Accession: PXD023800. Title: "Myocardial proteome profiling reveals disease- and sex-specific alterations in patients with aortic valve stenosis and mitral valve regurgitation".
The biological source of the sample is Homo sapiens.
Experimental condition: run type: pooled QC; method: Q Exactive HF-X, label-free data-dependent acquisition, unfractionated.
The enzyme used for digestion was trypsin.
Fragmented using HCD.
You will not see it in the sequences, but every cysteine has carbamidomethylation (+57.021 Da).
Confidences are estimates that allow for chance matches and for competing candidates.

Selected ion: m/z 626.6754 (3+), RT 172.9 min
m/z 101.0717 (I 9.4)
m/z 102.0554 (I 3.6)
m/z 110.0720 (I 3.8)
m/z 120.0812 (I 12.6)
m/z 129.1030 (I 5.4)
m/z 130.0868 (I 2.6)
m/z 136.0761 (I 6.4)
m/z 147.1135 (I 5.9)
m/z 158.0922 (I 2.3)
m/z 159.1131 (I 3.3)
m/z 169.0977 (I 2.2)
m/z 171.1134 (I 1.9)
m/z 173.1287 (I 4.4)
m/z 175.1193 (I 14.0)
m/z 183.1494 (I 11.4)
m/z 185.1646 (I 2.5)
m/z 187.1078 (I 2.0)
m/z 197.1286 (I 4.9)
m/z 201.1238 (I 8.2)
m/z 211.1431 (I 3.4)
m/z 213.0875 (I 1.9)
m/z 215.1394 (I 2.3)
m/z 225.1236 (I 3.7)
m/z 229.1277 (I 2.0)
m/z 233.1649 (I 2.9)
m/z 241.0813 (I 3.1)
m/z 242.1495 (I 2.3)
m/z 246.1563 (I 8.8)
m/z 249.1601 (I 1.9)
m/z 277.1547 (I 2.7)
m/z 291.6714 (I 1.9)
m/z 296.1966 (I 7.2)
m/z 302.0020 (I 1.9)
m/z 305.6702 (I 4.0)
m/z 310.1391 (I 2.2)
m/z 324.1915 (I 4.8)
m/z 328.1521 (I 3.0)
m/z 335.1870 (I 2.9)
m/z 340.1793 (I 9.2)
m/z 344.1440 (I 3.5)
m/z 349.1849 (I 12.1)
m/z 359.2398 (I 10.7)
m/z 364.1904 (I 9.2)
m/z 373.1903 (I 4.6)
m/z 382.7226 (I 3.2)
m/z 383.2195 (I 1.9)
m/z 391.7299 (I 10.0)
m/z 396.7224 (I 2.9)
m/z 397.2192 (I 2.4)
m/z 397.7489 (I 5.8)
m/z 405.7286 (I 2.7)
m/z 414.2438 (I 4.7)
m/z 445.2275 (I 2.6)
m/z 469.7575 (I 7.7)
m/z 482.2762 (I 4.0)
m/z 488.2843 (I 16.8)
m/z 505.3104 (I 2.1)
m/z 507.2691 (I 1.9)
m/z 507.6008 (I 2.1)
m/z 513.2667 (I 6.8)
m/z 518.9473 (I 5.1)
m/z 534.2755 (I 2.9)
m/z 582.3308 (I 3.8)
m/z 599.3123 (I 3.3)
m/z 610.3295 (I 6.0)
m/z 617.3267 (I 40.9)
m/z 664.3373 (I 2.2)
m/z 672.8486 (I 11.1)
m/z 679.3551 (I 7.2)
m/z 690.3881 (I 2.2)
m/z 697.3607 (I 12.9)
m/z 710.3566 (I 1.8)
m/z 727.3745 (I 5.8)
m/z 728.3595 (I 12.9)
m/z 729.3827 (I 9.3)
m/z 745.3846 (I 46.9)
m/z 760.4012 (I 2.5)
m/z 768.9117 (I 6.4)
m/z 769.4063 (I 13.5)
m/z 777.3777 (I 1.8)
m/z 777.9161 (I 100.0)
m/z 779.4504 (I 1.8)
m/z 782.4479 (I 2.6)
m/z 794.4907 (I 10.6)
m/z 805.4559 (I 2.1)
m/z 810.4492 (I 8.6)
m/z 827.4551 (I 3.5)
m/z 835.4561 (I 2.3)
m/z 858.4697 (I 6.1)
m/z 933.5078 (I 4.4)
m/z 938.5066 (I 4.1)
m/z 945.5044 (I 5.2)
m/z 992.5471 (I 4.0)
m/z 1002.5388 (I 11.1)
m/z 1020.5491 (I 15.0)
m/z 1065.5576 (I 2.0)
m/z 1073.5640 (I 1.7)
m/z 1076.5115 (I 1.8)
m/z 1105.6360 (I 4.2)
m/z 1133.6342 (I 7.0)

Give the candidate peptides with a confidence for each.
[Gln->pyro-Glu]-QLVPIRDQSLQEELAR
Estimated confidence: 99%

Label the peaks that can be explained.
175.1193 (y1), 246.1563 (y2), 359.2398 (y3), 488.2843 (y4), 617.3267 (y5), 745.3846 (y6), 858.4697 (y7), 945.5044 (y8), 1073.5640 (y9), 672.8486 (y11(2+)), 729.3827 (y12(2+)), 777.9161 (y13(2+)), 518.9473 (y13(3+)), 827.4551 (y14(2+)), 225.1236 (b2), 324.1915 (b3), 805.4559 (b7), 933.5078 (b8), 1020.5491 (b9), 1133.6342 (b10), 158.0922 (y1-NH3), 229.1277 (y2-NH3), 599.3123 (y5-H2O), 727.3745 (y6-H2O), 728.3595 (y6-NH3), 364.1904 (y6-H2O(2+)), 664.3373 (y11-NH3(2+)), 768.9117 (y13-H2O(2+)), 769.4063 (y13-NH3(2+)), 1002.5388 (b9-H2O), 197.1286 (a2), 296.1966 (a3), 1105.6360 (a10), 173.1287 (int. SL-CO), 183.1494 (int. PI-CO), 201.1238 (int. SL), 211.1431 (int. PI), 242.1495 (int. LQ), 482.2762 (int. PIRD), 610.3295 (int. PIRDQ), 697.3607 (int. PIRDQS), 101.0717 (immonium Q), 102.0554 (immonium E)